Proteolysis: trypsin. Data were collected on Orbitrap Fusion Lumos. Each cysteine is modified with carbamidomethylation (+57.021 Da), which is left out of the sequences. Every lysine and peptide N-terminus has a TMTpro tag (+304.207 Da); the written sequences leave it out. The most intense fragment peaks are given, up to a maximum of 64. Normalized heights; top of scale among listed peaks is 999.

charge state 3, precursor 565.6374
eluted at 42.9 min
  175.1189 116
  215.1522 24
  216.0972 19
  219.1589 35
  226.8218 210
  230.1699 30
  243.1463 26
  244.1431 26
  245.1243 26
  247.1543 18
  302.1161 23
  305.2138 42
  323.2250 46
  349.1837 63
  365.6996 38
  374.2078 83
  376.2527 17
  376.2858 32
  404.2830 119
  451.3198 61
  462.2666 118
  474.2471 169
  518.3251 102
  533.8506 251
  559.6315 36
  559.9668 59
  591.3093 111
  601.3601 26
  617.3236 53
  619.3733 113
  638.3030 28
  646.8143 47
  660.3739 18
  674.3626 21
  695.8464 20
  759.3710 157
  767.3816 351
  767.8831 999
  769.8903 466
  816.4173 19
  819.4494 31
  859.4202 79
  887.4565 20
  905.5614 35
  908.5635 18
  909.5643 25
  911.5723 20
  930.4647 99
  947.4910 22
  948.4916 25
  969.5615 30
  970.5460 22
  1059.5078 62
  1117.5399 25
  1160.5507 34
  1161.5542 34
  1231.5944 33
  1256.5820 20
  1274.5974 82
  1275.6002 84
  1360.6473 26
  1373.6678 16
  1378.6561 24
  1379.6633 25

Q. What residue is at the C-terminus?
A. R, that is, arginine.

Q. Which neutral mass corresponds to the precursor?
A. Neutral mass: 1693.890 Da; formula: (m/z − 1.00728) × 3.

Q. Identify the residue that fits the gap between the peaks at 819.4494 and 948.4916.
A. The step is 129.0422; glutamate (E) has residue mass 129.0426 and matches it.

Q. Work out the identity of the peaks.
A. y1 +R at 175.1189 | y3 +SS at 349.1837 | y4 +L at 462.2666 | y5 +E at 591.3093 | y6^2 +R at 374.2078 | y8 +AE at 947.4910 | y8^2 at 474.2471 | b1 +V at 404.2830 | b2 +N at 518.3251 | b3 +T at 619.3733 | b5 +EA at 819.4494 | b6 +E at 948.4916 | b8^2 +RE at 617.3236 | y2-H2O at 244.1431 | y2-NH3 at 245.1243 | y6-NH3^2 at 365.6996 | y7-NH3 at 859.4202 | y8-NH3 at 930.4647 | y9-NH3 at 1059.5078 | y10-NH3 at 1160.5507 | y11-NH3 at 1274.5974 | b3-H2O at 601.3601 | a1 at 376.2858 | precursor-H2O^3 at 559.6315 | precursor-NH3^3 at 559.9668 | whole tag at 305.2138 | y10-NH3+i at 1161.5542 | y11-NH3+i at 1275.6002

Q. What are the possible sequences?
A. VNTEAERELSSR 0.99

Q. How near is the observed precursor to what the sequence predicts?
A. We calculate m/z 565.6379, so the error is -0.9 ppm.

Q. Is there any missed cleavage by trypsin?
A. Cleavage did not occur after R7; the total is 1.

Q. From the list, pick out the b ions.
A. b1, b2, b3, b5, b6 and b8.

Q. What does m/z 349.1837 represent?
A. The m/z 349.1837 peak is y3, meaning the last 3 residues (SSR), charge 1+.